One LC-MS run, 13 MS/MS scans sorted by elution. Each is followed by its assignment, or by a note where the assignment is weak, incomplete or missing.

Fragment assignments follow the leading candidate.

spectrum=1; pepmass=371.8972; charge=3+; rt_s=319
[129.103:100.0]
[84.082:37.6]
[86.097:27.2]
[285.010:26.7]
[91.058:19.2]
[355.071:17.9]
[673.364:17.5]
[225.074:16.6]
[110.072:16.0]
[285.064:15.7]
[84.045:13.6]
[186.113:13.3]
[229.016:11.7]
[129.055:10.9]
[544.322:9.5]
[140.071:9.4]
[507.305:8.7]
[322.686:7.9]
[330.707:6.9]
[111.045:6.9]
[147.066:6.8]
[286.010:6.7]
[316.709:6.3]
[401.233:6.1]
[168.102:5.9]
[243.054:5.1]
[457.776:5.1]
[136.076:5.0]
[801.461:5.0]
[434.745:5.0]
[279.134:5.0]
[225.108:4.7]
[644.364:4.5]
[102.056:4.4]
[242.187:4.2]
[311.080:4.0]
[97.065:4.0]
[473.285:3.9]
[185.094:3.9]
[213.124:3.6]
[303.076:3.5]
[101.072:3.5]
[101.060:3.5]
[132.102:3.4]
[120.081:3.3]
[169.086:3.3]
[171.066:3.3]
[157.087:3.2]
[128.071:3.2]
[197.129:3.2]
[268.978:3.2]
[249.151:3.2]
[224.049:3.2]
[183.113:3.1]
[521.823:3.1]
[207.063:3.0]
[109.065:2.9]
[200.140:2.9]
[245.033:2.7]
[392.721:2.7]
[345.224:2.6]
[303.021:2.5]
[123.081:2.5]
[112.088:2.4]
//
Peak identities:
y1 +L 132.102
y3 +RG 345.224
y4 +Q 473.285
y5 +A 544.322
y6 +E 673.364
y7 +K 801.461
y7^2 401.233
y8^2 +L 457.776
y9^2 +K 521.823
b2 +AK 200.140
y7-NH3^2 392.721
b2-NH3 183.113
imm E-H2O 84.045
imm K-NH3 84.082
imm L/I 86.097
imm Q 101.072
imm E 102.056
imm R-NH3 112.088
Putative IDs:
#1 AKLKEAQRGL (99%)

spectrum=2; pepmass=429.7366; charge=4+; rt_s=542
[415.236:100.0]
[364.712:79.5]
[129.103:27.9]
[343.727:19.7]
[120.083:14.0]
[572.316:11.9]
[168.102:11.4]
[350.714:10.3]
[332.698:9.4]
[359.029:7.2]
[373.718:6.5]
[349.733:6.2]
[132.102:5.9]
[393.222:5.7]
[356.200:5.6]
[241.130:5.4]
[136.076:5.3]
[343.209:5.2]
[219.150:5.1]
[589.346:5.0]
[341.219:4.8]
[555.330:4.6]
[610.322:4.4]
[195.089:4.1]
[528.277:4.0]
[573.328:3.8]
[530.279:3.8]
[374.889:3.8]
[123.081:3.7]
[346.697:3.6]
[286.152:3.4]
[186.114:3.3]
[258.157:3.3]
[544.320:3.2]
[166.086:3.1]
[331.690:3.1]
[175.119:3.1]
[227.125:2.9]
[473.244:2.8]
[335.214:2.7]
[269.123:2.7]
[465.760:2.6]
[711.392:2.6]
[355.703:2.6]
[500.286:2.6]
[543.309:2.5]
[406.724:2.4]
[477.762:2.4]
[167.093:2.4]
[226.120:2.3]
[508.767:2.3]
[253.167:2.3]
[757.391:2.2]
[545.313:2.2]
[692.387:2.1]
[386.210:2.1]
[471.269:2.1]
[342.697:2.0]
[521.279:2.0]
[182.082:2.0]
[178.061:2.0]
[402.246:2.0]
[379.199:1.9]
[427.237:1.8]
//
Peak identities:
y1 +R 175.119
y3 +LN 402.246
y5^2 +KR 343.727
y7^2 +ED 465.760
y8^2 +E 530.279
b2 +ER 286.152
b4 +LE 528.277
y5-NH3^2 335.214
y8-H2O^2 521.279
b2-NH3 269.123
a2 258.157
a4 500.286
prec^3 572.316
Putative IDs:
#1 ERLEKEEDKRLNR as its M+1 isotope (90%)

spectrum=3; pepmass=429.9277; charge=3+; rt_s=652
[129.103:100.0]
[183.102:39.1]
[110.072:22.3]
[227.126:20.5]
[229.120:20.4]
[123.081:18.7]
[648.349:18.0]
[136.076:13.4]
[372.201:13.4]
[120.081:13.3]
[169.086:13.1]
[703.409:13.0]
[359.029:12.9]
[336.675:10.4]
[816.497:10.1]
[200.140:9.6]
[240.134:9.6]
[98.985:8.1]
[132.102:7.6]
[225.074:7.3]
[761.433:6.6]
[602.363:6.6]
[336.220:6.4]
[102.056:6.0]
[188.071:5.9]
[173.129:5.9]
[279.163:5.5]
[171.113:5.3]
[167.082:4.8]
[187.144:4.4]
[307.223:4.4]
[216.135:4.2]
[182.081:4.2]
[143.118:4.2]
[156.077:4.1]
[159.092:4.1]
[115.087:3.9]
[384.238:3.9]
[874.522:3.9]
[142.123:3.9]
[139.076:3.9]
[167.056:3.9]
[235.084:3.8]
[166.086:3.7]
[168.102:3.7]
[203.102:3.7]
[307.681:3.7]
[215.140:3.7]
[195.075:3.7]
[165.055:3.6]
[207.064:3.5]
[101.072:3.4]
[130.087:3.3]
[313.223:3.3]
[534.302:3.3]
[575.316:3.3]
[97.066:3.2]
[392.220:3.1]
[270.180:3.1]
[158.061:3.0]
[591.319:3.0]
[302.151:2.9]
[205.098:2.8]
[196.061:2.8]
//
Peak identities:
y5 602.363
y6 +T 703.409
y7 +I 816.497
b2 +LT 215.140
y1-H2O 129.103
y1-NH3 130.087
a2 187.144
imm E 102.056
Putative IDs:
#1 LTEKITGLREK (90%)

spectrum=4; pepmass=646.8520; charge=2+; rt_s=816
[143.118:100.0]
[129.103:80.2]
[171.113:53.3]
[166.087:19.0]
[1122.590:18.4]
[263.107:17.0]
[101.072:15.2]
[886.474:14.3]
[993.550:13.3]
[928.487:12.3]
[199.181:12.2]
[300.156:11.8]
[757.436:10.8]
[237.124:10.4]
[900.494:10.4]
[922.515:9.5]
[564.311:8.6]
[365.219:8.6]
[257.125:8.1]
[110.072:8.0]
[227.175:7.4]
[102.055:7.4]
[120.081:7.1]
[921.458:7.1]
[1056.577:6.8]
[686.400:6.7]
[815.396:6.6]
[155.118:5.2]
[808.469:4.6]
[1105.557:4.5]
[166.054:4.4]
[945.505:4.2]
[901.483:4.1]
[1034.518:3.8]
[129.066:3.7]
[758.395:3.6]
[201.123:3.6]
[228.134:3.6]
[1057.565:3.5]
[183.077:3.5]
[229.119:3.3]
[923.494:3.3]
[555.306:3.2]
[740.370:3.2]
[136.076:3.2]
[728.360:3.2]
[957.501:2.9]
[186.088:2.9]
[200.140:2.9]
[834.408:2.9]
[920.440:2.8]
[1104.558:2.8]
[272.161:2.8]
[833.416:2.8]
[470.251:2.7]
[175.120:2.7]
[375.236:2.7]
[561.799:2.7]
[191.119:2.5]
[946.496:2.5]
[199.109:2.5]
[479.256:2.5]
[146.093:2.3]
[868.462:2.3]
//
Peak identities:
y1 +F 166.087
y2 +A 237.124
y3 +K 365.219
y7 808.469
y8 +N 922.515
y9 +A 993.550
y10 +E 1122.590
y10^2 561.799
b2 +AV 171.113
b3 +E 300.156
b8 815.396
b9 +I 928.487
b10 +K 1056.577
b11^2 +A 564.311
y10-NH3 1105.557
b11-H2O^2 555.306
a2 143.118
a3 272.161
a9 900.494
int(AN) 186.088
int(KA) 200.140
int(SI) 201.123
int(VE) 229.119
imm E 102.055
imm F 120.081
Putative IDs:
#1 AVEANSRSIKAF (99%)

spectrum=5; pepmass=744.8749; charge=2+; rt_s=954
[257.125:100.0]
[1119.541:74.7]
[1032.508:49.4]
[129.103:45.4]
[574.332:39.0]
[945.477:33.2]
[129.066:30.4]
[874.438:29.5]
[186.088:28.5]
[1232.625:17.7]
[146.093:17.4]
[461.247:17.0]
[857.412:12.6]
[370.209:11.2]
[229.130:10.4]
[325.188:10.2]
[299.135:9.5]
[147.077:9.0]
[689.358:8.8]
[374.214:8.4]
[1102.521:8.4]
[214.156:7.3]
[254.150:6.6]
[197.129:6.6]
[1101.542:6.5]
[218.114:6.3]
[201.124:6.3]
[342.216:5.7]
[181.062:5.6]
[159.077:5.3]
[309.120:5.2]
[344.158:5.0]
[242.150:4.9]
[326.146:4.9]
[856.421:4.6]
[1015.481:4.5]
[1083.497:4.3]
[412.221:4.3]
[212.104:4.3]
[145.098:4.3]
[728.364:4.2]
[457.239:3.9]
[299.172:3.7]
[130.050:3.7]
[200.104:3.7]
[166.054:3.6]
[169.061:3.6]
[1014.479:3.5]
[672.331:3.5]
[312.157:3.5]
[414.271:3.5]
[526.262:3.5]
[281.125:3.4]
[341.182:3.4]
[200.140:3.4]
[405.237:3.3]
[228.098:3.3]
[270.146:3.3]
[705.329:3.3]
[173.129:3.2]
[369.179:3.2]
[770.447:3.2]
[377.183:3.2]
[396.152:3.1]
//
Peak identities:
y1 +Q 147.077
y2 +A 218.114
y3 +R 374.214
y4 +S 461.247
y5 +L 574.332
y6 +D 689.358
y8 +QG 874.438
y9 +A 945.477
y10 +S 1032.508
y11 +S 1119.541
y12 +L 1232.625
b2 +AG 129.066
b3 +Q 257.125
b4 +L 370.209
b5 +S 457.239
y1-NH3 130.050
y2-H2O 200.104
y6-NH3 672.331
y7-H2O 728.364
y8-H2O 856.421
y8-NH3 857.412
y10-NH3 1015.481
y11-NH3 1102.521
b6-H2O 526.262
a3 229.130
a4 342.216
int(SA) 159.077
int(LS-CO) 173.129
int(GQ) 186.088
int(LS) 201.124
int(QL-CO) 214.156
int(QL) 242.150
int(GQL) 299.172
int(SAQG) 344.158
Putative IDs:
#1 AGQLSSAQGDLSRAQ (99%)

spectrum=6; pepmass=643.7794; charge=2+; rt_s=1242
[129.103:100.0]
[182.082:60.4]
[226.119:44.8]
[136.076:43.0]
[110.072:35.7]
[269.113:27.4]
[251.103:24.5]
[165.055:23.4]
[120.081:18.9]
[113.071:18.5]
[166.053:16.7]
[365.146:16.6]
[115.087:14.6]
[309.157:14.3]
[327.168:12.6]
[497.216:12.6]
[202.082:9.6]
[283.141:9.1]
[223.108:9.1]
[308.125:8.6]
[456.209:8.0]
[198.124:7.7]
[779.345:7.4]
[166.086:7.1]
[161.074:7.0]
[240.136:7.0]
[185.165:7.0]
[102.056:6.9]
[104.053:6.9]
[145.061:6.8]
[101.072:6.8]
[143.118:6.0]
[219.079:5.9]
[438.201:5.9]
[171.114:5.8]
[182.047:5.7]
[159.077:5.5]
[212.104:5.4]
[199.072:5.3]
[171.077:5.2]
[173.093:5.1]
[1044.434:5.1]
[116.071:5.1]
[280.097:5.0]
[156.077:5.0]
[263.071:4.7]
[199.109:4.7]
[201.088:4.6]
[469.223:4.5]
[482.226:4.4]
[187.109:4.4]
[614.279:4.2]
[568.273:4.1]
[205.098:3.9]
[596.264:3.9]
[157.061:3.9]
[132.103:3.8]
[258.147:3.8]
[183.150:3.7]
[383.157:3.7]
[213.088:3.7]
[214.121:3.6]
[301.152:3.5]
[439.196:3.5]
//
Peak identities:
y1 +M[Oxidation] 166.053
y2 +N 280.097
b4 497.216
b7 +PNA 779.345
y1-CH4SO 102.056
y2-NH3 263.071
b8-NH3^2 438.201
a2 219.079
a4 469.223
imm M 104.053
imm H 110.072
Putative IDs:
#1 DMIHPNALDNM[Oxidation] (40%)
#2 something unlisted (60%)

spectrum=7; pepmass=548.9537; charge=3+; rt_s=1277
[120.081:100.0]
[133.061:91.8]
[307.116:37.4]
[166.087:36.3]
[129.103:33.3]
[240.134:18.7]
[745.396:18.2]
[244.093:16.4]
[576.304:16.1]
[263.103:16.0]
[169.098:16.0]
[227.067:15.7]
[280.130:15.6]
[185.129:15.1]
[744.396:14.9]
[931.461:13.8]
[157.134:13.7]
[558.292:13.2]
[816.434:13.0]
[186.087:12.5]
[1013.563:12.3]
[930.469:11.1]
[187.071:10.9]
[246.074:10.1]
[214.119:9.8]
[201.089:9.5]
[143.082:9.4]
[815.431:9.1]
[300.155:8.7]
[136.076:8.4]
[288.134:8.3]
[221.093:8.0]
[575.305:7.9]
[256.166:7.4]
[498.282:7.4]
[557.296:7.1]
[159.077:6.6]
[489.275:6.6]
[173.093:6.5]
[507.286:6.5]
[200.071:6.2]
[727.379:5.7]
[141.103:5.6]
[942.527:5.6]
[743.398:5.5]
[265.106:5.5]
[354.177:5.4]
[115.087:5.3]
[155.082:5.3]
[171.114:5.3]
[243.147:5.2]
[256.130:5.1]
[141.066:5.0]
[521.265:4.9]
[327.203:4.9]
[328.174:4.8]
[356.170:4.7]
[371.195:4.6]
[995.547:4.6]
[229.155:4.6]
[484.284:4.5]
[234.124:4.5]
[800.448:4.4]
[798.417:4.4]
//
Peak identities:
y1 +N 133.061
b7 800.448
b9 +AA 942.527
b10 +A 1013.563
b10^2 507.286
y2-H2O 244.093
b2-H2O 240.134
b5-NH3^2 300.155
b10-H2O 995.547
b10-H2O^2 498.282
int(AAA) 214.119
int(AIA) 256.166
int(AIAA) 327.203
int(ALAD) 371.195
Putative IDs:
#1 EKEKTAIAAALADAEN (90%)

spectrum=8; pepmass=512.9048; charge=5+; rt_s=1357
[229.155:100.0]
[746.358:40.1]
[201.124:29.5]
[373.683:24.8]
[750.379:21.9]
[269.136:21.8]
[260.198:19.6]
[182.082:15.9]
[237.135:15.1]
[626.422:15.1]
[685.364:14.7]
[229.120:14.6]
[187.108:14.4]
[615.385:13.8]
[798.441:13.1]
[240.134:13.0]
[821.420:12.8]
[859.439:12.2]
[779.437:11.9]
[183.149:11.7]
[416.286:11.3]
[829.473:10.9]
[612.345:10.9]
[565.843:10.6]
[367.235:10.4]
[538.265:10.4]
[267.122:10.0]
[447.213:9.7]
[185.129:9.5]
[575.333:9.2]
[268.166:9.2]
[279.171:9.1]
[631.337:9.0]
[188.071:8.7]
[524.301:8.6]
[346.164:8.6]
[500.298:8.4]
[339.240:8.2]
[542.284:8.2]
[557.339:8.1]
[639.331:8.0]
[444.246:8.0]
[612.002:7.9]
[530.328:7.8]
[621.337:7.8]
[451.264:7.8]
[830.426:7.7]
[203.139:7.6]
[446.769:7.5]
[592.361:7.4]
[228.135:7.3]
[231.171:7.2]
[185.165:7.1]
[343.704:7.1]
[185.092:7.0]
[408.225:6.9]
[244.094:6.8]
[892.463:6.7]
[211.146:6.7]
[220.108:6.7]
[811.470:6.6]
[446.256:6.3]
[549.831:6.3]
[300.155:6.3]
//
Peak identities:
y2 +VL 231.171
y5 +SEK 575.333
y9^2 530.328
y10^2 +A 565.843
y11^2 +V 615.385
b2 +VH 237.135
b6 592.361
b10^2 524.301
b13^3 +PSV 444.246
y5-H2O 557.339
y5-H2O^2 279.171
y6-NH3^2 343.704
b9-NH3^2 451.264
Putative IDs:
#1 VHGKGIVLNEPSVVAVEKKSEKVL as its M+1 isotope (90%)

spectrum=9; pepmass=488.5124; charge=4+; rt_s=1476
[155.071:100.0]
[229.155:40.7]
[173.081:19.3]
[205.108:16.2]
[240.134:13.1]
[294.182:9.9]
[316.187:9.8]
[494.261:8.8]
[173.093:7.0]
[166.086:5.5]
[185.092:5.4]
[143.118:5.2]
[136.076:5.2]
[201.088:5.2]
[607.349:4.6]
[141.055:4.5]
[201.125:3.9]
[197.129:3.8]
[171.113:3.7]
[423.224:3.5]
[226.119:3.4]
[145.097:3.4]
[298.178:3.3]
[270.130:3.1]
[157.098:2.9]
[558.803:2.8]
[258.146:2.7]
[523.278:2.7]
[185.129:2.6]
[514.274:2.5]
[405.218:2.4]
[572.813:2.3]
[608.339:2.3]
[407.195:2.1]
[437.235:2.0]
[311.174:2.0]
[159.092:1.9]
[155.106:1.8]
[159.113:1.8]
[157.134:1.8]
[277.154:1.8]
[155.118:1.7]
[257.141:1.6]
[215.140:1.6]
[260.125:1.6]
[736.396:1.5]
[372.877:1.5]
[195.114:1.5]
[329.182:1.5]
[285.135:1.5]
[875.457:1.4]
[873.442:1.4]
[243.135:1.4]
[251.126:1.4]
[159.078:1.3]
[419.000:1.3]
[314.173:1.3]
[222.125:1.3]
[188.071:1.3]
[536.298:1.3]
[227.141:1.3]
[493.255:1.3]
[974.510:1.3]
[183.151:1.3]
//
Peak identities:
y1 +F 166.086
y2 +K 294.182
y3 +E 423.224
y4 +A 494.261
y5 +L 607.349
y6 +E 736.396
b7 873.442
b7^2 437.235
b8 +T 974.510
b9^2 +A 523.278
b10^2 +V 572.813
b11^2 +A 608.339
y2-NH3 277.154
y3-H2O 405.218
b2-H2O 270.130
b9-H2O^2 514.274
Putative IDs:
#1 [Formyl]-MKKEEKATAVAELAEKF (35%)
#2 something unlisted (65%)

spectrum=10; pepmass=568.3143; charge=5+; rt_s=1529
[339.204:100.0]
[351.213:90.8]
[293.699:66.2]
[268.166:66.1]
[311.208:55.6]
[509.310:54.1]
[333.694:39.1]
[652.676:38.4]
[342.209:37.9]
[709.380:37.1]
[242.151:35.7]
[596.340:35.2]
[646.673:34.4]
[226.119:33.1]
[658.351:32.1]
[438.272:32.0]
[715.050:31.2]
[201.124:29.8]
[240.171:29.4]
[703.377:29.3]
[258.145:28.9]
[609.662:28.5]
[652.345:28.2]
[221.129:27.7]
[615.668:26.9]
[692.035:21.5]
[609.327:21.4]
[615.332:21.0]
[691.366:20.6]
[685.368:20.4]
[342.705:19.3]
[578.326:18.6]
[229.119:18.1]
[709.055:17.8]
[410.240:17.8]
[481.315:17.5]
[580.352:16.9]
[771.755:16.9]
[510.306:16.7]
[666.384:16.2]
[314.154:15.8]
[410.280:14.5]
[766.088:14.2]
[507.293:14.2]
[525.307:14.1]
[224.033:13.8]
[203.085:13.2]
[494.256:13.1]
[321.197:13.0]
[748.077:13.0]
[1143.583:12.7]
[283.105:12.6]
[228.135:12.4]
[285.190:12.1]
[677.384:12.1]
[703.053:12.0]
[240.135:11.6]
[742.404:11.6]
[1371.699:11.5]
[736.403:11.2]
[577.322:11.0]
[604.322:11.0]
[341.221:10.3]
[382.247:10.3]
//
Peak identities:
y4^2 293.699
y5^2 +D 351.213
y15^3 577.322
y16^3 +N 615.332
y17^3 +E 658.351
y18^3 +V 691.366
y19^3 +A 715.050
y20^3 +V 748.077
y21^3 +A 771.755
b3 +SVA 258.145
b6 +PGI 525.307
b7 +A 596.340
y4-NH3^2 285.190
y5-H2O^2 342.209
y5-NH3^2 342.705
b3-H2O 240.135
b6-H2O 507.293
b7-H2O 578.326
int(APG) 226.119
int(GIA) 242.151
int(VAP) 268.166
int(APGI) 339.204
int(QIV) 341.221
int(PGIAV) 438.272
int(PGIAVA) 509.310
y16^3 M+1 615.668
Putative IDs:
#1 SVAPGIAVAVENGQIVVSRSSDDRRVR (90%)

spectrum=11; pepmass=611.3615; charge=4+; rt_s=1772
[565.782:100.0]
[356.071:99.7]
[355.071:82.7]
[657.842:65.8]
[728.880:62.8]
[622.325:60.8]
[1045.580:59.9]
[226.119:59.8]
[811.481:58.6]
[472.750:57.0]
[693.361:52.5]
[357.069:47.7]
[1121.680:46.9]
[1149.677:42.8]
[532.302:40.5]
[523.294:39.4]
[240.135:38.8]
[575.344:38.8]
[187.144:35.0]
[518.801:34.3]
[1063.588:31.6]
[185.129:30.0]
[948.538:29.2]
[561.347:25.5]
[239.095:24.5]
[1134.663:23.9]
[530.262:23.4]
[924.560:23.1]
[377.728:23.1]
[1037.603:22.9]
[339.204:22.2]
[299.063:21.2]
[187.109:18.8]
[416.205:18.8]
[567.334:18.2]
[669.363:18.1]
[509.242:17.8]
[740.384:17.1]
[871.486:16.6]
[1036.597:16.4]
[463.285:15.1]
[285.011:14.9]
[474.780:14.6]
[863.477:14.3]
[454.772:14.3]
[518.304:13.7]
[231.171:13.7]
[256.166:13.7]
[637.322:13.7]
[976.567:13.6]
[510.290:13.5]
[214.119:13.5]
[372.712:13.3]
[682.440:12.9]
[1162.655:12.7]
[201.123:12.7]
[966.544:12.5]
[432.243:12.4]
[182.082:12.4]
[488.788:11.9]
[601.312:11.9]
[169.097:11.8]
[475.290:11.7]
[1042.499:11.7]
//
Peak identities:
y2 +VL 231.171
b6 682.440
b7 +E 811.481
b8^2 +P 454.772
b9 +Q 1036.597
b9^2 518.801
b10 +L 1149.677
b10^2 575.344
b9-NH3^2 510.290
a10 1121.680
Putative IDs:
#1 NRVKLAEPQLPPEVVRQGISVL (90%)

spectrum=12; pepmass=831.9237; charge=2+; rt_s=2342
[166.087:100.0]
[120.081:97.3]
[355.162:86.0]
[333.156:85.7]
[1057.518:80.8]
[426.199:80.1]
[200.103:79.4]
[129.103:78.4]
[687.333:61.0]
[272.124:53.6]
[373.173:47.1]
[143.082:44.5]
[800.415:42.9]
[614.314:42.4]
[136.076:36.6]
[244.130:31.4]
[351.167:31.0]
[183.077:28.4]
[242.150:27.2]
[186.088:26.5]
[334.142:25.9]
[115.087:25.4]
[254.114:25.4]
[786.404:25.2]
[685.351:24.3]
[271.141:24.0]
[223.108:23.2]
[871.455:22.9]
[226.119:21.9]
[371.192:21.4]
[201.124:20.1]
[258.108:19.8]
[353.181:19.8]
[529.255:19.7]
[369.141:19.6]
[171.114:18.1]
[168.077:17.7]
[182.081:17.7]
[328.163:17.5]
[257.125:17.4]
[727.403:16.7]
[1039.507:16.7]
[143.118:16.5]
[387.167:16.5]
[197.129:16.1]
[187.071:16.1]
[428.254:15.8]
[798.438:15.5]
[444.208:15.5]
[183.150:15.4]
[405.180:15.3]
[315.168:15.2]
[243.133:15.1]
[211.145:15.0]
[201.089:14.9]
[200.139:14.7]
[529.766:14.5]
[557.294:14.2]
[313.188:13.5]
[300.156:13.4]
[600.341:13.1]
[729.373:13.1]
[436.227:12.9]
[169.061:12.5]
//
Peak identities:
y1 +F 166.087
y2 +G 223.108
y3 +Q 351.167
b3 +[Formyl]-GSV 272.124
b4 +T 373.173
b5 +A 444.208
b7 +KD 687.333
b8 +I 800.415
b9 +A 871.455
b9^2 436.227
b11 +EG 1057.518
y3-H2O 333.156
y3-NH3 334.142
y4-NH3 405.180
b3-H2O 254.114
b4-H2O 355.162
b5-H2O 426.199
b11-H2O 1039.507
a3 244.130
int(AA-CO) 115.087
int(AA) 143.082
int(GL-CO) 143.118
int(EG-H2O) 169.061
int(GL) 171.114
int(AE-H2O) 183.077
int(QG) 186.088
int(EG) 187.071
int(AQ) 200.103
int(AK) 200.139
int(AE) 201.089
int(VT) 201.124
int(GLA) 242.150
int(AQG) 257.125
int(AEG) 258.108
int(AAQ) 271.141
int(DIA) 300.156
int(GLAA) 313.188
int(AKD) 315.168
int(AAQG) 328.163
int(IAEG) 371.192
int(AKDI) 428.254
imm F 120.081
Putative IDs:
#1 [Formyl]-GSVTAKDIAEGLAAQGF (90%)

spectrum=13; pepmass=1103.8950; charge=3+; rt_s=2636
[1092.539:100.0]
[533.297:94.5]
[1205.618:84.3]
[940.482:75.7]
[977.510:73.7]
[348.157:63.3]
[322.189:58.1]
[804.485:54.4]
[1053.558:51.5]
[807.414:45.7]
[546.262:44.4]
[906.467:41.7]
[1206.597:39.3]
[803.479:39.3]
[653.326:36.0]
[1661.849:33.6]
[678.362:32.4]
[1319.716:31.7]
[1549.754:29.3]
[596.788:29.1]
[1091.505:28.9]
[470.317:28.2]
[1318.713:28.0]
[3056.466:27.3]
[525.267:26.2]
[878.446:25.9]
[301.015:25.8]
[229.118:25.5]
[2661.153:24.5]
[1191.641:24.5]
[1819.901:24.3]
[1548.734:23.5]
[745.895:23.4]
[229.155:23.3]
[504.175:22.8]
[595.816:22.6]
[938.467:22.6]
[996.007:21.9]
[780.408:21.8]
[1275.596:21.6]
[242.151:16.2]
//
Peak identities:
y2 +RF 322.189
y6 678.362
y7 +E 807.414
y8 +V 906.467
y9 +A 977.510
y10 +D 1092.539
y11 +L 1205.618
y12 +I 1318.713
y14 +DD 1548.734
y15 +L 1661.849
y17 +SA 1819.901
b8 940.482
b9 +I 1053.558
b10^2 +H 595.816
b11^2 +D 653.326
b17^2 938.467
b18^2 +D 996.007
b14-NH3^2 780.408
int(ID) 229.118
int(AVA) 242.151
y12 M+1 1319.716
Putative IDs:
#1 ITPIDREDIHDLASALDDILDAVEAVADRF as its M+1 isotope (99%)

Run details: Taxon: Nitrospira moscoviensis. Experimental condition: strain: M-1; genome: NZ_CP011801.1; material: cells; medium: NOB mineral salts medium with nitrite; setting: membrane bioreactor, steady state; extract: membrane protein fraction (DDM solubilised). The sample was digested using chymotrypsin. Which instrument? Q Exactive.